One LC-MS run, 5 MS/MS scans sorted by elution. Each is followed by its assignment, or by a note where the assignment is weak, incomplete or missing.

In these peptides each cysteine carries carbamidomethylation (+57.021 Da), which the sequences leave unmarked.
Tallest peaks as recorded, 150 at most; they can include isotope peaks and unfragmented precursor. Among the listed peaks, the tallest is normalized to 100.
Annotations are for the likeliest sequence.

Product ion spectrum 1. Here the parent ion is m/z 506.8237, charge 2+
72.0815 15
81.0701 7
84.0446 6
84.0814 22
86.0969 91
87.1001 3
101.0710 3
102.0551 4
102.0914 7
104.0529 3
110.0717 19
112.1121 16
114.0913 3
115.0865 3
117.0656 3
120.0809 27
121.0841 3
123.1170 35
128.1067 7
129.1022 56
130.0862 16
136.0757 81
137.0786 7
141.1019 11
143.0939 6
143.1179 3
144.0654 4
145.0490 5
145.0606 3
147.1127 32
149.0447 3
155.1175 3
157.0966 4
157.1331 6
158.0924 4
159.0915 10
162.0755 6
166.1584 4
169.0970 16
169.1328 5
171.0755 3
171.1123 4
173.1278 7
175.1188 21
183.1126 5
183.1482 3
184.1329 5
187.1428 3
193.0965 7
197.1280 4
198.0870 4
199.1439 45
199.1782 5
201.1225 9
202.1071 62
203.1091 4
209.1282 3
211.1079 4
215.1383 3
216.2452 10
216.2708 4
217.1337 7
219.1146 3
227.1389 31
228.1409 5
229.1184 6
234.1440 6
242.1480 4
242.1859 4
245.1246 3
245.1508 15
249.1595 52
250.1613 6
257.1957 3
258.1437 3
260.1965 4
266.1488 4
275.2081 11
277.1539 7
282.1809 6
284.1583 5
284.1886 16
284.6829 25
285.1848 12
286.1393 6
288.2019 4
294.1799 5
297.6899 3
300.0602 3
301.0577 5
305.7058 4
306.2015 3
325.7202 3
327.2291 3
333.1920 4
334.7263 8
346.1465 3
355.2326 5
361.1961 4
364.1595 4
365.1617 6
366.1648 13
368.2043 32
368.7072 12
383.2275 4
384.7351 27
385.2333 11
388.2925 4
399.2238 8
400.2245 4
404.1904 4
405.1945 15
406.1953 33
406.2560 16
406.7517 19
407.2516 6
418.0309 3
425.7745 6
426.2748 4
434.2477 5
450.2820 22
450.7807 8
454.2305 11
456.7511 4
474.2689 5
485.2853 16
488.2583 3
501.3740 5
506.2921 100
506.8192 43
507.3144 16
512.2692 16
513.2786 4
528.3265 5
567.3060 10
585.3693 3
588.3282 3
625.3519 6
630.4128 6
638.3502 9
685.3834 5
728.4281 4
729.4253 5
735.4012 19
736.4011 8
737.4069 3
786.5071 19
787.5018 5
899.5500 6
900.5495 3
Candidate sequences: none found

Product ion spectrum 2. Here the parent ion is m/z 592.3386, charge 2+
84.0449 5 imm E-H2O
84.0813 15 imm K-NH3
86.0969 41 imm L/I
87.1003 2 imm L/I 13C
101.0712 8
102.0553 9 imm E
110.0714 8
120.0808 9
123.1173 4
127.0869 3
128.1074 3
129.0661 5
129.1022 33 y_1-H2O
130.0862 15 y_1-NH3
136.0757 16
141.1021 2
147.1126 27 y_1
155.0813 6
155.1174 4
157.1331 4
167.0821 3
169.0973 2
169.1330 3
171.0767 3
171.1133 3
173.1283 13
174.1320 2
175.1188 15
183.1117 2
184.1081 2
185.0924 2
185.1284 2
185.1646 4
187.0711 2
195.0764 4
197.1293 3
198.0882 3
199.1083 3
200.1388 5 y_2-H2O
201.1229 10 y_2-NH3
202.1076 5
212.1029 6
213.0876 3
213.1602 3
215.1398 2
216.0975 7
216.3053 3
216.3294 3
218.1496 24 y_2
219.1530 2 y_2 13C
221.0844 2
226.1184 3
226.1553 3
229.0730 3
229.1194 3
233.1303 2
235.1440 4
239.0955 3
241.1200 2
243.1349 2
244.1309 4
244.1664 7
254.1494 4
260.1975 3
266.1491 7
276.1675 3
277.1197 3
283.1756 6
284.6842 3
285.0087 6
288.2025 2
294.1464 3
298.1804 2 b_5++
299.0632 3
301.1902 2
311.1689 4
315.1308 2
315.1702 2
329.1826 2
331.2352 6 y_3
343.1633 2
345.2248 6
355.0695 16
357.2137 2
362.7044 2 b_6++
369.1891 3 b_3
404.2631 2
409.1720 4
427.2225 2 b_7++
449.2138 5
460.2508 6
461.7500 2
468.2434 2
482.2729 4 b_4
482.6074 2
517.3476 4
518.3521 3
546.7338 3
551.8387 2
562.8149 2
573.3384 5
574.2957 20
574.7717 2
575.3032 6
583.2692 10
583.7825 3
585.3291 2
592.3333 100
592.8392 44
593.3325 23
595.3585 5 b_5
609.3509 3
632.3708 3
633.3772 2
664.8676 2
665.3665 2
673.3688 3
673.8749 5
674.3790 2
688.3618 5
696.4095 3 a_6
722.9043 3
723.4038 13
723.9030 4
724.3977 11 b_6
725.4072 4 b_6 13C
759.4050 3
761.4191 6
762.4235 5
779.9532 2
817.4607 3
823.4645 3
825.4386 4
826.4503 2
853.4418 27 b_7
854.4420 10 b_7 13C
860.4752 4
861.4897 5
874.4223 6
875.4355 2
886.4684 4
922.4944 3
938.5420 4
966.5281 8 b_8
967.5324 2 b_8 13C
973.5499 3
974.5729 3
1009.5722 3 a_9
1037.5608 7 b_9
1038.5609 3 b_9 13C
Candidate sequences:
1. [Delta:H(2)C(2)]-RGEILEEIAK	50%

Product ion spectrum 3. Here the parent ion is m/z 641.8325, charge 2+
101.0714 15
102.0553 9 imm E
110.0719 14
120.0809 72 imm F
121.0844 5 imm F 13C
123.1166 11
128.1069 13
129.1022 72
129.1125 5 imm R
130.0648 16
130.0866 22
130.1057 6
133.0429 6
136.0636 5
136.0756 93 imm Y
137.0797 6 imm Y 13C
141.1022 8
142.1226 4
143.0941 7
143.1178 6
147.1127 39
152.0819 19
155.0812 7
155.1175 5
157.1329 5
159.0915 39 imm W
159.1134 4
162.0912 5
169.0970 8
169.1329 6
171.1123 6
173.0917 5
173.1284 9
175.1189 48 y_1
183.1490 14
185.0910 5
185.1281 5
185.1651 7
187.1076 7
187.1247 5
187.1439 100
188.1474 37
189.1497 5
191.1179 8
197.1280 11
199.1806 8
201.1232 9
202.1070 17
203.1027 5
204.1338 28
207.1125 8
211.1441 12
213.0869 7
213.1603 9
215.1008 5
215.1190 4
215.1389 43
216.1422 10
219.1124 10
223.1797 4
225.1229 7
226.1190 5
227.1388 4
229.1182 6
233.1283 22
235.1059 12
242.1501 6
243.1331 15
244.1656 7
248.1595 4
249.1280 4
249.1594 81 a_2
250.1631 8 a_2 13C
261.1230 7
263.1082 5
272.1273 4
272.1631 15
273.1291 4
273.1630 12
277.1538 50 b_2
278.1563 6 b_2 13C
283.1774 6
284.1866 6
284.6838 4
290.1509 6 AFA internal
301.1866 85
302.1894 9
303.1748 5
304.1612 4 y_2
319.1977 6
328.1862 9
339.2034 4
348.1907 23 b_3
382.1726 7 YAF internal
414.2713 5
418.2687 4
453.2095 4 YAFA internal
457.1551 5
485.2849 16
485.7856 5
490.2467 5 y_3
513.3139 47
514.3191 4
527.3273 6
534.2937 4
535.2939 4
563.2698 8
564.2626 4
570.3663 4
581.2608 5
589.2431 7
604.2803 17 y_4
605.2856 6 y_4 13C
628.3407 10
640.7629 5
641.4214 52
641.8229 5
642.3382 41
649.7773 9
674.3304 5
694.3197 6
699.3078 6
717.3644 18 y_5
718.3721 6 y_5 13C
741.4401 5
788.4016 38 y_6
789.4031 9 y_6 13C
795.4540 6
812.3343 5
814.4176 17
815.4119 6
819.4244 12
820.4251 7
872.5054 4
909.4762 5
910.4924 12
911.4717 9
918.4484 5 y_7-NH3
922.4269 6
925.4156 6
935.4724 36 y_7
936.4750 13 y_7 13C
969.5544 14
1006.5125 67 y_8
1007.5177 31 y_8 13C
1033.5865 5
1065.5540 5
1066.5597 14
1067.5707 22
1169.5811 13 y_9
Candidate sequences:
1. IYAFALNWER	99%

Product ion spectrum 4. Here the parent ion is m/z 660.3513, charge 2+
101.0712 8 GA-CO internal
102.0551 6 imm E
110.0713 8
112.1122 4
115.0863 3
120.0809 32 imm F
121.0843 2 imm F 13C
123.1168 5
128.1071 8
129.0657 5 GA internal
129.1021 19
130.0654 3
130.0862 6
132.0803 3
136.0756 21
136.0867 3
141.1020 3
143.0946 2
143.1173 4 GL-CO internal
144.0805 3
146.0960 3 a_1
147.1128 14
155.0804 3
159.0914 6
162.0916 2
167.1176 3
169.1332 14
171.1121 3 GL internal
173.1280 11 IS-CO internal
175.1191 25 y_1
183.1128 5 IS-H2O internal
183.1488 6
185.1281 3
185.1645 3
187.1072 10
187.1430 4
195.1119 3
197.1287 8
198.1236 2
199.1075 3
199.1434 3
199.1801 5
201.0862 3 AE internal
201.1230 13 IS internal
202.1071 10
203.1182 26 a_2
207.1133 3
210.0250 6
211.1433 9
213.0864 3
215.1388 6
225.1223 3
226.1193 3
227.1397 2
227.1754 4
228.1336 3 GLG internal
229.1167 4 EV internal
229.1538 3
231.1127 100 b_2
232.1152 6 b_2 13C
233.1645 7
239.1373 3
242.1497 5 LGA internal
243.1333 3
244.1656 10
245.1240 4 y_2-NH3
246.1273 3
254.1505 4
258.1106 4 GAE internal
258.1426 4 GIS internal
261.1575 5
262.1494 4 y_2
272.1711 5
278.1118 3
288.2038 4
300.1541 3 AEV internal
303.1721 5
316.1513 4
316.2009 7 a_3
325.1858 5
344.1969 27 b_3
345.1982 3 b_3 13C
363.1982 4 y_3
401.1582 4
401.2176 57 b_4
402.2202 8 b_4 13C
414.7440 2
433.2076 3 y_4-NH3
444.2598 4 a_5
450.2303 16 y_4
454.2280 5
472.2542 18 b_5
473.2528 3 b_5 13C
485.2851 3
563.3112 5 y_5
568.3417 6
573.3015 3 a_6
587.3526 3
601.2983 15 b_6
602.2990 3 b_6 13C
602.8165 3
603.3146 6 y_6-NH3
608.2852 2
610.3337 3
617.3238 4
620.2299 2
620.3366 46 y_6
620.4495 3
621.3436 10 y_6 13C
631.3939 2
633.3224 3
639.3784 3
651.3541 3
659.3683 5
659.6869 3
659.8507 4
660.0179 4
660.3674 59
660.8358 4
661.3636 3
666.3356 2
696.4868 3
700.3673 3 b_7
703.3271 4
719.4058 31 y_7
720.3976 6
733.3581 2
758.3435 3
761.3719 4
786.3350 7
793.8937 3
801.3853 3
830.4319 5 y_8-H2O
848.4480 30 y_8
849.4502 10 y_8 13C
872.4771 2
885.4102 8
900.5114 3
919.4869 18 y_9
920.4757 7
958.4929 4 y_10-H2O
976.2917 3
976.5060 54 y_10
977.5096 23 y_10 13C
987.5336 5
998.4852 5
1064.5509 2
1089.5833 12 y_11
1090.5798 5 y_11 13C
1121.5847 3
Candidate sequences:
1. [Delta:H(2)C(2)]-FGLGAEVGISTSR	90%

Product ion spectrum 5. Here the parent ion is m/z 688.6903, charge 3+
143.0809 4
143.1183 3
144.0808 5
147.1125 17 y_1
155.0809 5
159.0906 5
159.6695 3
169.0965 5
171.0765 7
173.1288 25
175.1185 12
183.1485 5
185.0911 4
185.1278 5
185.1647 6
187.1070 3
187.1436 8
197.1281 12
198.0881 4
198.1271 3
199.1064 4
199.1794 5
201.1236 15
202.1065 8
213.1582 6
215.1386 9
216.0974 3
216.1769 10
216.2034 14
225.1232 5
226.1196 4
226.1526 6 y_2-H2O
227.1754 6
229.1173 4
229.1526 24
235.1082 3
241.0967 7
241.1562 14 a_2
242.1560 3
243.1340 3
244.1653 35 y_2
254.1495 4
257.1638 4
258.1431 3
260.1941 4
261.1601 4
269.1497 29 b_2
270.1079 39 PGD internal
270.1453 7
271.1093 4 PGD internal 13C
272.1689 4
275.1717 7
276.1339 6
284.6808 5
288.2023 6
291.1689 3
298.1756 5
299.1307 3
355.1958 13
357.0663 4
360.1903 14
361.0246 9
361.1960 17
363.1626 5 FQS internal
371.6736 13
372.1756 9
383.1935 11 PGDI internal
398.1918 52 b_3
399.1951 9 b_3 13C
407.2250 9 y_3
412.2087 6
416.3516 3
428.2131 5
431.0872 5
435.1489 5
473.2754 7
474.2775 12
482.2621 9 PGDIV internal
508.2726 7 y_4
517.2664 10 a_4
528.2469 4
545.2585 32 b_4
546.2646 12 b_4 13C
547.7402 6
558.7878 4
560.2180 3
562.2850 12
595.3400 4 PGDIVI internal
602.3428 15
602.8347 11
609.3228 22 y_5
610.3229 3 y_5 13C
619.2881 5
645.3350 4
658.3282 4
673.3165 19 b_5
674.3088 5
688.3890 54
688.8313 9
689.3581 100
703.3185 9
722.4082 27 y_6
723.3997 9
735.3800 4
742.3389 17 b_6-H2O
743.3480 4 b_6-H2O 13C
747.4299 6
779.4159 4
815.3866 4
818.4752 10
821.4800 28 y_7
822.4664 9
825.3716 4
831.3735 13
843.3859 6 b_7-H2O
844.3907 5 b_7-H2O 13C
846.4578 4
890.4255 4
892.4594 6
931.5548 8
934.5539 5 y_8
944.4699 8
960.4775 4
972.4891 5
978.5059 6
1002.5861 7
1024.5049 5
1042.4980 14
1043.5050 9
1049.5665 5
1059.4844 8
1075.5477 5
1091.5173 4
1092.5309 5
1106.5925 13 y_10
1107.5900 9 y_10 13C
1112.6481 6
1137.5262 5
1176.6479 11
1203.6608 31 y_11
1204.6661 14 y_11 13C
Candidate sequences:
1. [Delta:H(2)C(2)]-IEEFQSTPGDIVITTYPK	90%

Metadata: Source species: Mus musculus. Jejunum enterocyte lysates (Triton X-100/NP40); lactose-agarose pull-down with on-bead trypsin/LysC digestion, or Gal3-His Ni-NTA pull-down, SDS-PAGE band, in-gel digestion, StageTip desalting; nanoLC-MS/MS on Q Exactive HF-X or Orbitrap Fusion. Proteins were digested with trypsin. Fragmentation: HCD.